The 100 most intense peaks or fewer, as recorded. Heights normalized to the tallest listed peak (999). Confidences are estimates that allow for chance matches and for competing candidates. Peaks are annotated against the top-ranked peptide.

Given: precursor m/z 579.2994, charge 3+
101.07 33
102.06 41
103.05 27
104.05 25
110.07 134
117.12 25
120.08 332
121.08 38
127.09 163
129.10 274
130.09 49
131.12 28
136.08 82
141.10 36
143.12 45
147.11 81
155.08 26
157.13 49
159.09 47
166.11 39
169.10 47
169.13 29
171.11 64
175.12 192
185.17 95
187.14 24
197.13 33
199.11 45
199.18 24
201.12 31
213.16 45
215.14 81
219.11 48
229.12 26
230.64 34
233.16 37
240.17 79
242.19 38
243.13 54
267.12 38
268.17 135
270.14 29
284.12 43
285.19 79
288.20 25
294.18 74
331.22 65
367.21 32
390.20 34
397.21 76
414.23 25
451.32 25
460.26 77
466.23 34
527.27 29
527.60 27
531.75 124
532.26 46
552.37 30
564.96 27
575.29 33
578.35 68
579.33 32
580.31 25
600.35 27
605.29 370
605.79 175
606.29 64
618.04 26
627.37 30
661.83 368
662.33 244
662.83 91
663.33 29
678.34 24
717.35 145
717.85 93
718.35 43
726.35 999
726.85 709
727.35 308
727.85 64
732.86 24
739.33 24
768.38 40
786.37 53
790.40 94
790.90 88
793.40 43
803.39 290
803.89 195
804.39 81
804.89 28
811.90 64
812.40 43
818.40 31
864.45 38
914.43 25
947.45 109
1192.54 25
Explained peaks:
y1	175.12
y2	331.22
y2²⁺	166.11
y3	460.26
y3²⁺	230.64
y4	575.29
y7²⁺	466.23
y8²⁺	531.75
y9²⁺	605.29
y10²⁺	661.83
y11²⁺	726.35
y12²⁺	790.40
y12³⁺	527.27
b2	285.19
b3	414.23
y6-NH3	786.37
y7-NH3	914.43
y9-NH3	1192.54
y11-H2O²⁺	717.35
b2-NH3	268.17
b3-NH3	397.21
b3-NH3²⁺	199.11
a1	129.10
internal VE-CO	201.12
internal EI-CO	215.14
internal VE	229.12
internal EI	243.13
internal EIF	390.20
immonium Q	101.07
immonium E	102.06
immonium M	104.05
immonium F	120.08
immonium F M+1	121.08
y12³⁺ M+1	527.60
y8²⁺ M+1	532.26
y9²⁺ M+1	605.79
y9²⁺ M+2	606.29
y10²⁺ M+1	662.33
y10²⁺ M+2	662.83
y10²⁺ M+3	663.33
y11-H2O²⁺ M+1	717.85
y11-H2O²⁺ M+2	718.35
y11²⁺ M+1	726.85
y11²⁺ M+2	727.35
y11²⁺ M+3	727.85
y12²⁺ M+1	790.90
Matches:
  [Carbamyl]-LKEIFMQVEDERR (prob. 0.99)
Modifications: carbamylation on the N-terminus | Molecular formula: C74H122N22O24S | Monoisotopic mass: 1734.8723 Da | Matched intensity: 67% | Backbone bonds with an ion: 10 of 12 | From protein: Myosin-10 (MYH10, P35580) | Measured neutral mass: 1734.876 Da | Order not shown by the fragments: Q7-E9

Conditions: Sample from Homo sapiens. Recorded for this sample: material: kidney tissue; method: LC-MS/MS, Q Exactive HF. The peptides come from proteins digested with trypsin. MS2 fragmentation method: HCD.